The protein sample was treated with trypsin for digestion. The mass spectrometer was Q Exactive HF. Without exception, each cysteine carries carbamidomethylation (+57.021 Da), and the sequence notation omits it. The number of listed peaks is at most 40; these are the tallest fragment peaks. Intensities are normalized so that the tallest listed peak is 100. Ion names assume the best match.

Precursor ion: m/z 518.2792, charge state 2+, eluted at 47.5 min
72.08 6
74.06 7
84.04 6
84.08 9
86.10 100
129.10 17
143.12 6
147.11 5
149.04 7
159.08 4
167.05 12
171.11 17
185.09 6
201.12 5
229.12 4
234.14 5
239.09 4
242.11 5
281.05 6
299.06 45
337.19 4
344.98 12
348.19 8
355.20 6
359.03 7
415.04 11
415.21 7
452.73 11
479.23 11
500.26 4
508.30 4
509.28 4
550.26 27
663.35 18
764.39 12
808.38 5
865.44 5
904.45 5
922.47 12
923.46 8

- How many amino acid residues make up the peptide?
  10 residues in total.

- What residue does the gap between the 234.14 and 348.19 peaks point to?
  A gap of 114.05 fits asparagine (N), residue mass 114.04.

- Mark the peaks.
  imm T	74.06
imm K-NH3	84.08
imm L/I	86.10
y1-H2O+	129.10
a2+	143.12
y1+	147.11
internal-GT	159.08
b2+	171.11
y2+	234.14
y3+	348.19
b4-H2O+	355.20
y9-H2O++	452.73
y4+	479.23
parent-H2O++	509.28
y5+	550.26
y6+	663.35
y7+	764.39
y8+	865.44
y9-H2O+	904.45
y9+	922.47

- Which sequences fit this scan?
    IGTTLAMNSK | firm, 99%

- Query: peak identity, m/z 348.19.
  The signal at m/z 348.19 corresponds to y3+, namely the last 3 residues (NSK), charge 1+.